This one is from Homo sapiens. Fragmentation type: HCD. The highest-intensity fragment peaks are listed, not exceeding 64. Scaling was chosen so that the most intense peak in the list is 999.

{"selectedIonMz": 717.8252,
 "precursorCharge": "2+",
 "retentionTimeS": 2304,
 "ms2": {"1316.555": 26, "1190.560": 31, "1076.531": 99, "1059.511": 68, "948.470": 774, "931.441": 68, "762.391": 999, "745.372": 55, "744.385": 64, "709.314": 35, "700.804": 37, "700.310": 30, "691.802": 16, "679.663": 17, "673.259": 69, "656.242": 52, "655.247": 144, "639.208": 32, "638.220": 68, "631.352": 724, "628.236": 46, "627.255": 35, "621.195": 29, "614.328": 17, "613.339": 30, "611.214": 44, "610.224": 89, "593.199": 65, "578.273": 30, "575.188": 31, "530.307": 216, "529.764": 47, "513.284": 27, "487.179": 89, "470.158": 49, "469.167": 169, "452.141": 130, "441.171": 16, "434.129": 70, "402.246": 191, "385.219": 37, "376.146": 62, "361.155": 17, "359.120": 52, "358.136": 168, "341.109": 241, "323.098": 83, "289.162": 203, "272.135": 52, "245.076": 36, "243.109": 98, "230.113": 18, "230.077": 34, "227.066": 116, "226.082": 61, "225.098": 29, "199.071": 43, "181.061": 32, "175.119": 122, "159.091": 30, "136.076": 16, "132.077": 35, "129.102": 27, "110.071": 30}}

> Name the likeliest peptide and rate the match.
EDNQWMTQINR
Reliability: 99%
Other possibilities: none in contention

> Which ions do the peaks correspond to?
  175.12 y1
  289.16 y2
  402.25 y3
  530.31 y4
  631.35 y5
  762.39 y6
  948.47 y7
  1076.53 y8
  245.08 b2
  359.12 b3
  487.18 b4
  673.26 b5
  272.14 y2-NH3
  385.22 y3-NH3
  613.34 y5-H2O
  614.33 y5-NH3
  744.39 y6-H2O
  745.37 y6-NH3
  931.44 y7-NH3
  1059.51 y8-NH3
  529.76 y8-H2O++
  227.07 b2-H2O
  341.11 b3-H2O
  469.17 b4-H2O
  655.25 b5-H2O
  709.31 parent-NH3++
  230.08 int. DN
  230.11 int. TQ
  243.11 int. NQ
  358.14 int. DNQ
  361.16 int. MTQ
  159.09 immonium W